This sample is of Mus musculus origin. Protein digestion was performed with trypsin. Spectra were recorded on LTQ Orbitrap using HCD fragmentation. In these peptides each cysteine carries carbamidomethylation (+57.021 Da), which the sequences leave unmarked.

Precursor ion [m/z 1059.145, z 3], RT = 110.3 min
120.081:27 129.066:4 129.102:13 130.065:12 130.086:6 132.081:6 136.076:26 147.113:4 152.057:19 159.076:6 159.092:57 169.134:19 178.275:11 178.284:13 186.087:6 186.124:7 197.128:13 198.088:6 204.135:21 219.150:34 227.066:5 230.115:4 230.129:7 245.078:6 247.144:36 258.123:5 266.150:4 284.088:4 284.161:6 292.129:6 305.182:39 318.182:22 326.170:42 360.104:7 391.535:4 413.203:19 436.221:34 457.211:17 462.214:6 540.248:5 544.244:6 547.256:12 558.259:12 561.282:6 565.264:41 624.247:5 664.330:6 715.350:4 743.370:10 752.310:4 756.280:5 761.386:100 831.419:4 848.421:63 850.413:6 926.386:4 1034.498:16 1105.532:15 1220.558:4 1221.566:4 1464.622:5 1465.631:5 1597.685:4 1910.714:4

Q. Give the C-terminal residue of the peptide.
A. It is lysine (K).

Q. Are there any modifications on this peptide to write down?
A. Nope.

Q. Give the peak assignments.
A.
  147.113 y1 +K
  204.135 y2 +G
  305.182 y3 +T
  436.221 y4 +M
  565.264 y5 +E
  664.330 y6 +V
  761.386 y7 +P
  848.421 y8 +S
  1034.498 y9 +W
  1105.532 y10 +A
  1220.558 y11 +D
  1464.622 y13 +DE
  247.144 b2 +VF
  318.182 b3 +A
  561.282 b5 +WG
  129.102 y1-H2O
  130.086 y1-NH3
  186.124 y2-H2O
  547.256 y5-H2O
  743.370 y7-H2O
  219.150 a2
  159.076 int GT
  169.134 int PV-CO
  186.087 int GQ
  197.128 int PV
  227.066 int DE-H2O
  230.129 int AW-CO
  245.078 int DE
  258.123 int AW
  266.150 int SPV-H2O
  284.161 int SPV
  292.129 int YQ
  326.170 int PVE
  360.104 int DED
  413.203 int SPVE
  457.211 int PVEM
  462.214 int FAWG
  558.259 int PVEMT
  120.081 imm F
  136.076 imm Y
  159.092 imm W
  1221.566 y11 M+1
  1465.631 y13 M+1

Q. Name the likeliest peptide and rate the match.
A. VFAWGMGTNYQLGTGQDEDAWSPVEMTGK, high

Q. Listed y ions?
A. y1, y2, y3, y4, y5, y6, y7, y8, y9, y10, y11 and y13.

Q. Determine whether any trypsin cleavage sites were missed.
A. Missed cleavages: none.

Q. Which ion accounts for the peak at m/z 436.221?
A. m/z 436.221 is y4: the last 4 residues (MTGK), charge 1+.

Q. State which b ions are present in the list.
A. b2, b3 and b5.